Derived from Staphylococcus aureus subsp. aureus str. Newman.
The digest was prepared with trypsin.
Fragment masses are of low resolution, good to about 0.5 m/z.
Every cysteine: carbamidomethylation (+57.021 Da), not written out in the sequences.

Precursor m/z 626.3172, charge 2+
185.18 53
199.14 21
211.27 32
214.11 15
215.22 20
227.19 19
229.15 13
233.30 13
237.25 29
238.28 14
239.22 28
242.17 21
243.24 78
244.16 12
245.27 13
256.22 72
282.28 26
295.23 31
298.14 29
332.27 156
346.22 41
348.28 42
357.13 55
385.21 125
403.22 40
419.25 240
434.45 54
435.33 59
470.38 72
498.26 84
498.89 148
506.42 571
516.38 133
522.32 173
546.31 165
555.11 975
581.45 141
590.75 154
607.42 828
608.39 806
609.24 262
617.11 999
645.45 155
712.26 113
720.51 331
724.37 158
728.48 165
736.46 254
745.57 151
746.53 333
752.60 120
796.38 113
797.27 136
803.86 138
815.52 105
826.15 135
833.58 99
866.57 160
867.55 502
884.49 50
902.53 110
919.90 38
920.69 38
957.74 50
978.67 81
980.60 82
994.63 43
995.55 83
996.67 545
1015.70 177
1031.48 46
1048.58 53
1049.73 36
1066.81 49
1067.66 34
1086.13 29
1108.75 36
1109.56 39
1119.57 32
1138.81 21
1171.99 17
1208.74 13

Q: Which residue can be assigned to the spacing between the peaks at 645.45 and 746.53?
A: Subtraction gives 101.08, which matches the residue mass of threonine (T) (101.05).

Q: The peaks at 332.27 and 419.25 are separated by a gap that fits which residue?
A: The match is serine (S): gap 86.98, residue mass 87.03.

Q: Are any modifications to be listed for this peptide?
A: Yes. What should be reported: oxidation on M5 and a heavy SILAC label on R11.

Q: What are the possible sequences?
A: AAIEM(ox)LTSSFR(+10)
Confidence: confident, 99%

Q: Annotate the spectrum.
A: prec-H2O(2+) = 617.11, y5 = 607.42, y4 = 506.42, y8 = 996.67, y7 = 867.55, b7 = 746.53, y6 = 720.51, y3 = 419.25, b7-H2O = 728.48, y2 = 332.27, b6 = 645.45, y8(2+) = 498.89, b4 = 385.21, b9-H2O = 902.53, b8-H2O = 815.52, b8 = 833.58, y8-H2O = 978.67, b3 = 256.22, y7(2+) = 434.45, y1 = 185.18, y9 = 1109.56, b10 = 1067.66, b3-NH3 = 239.22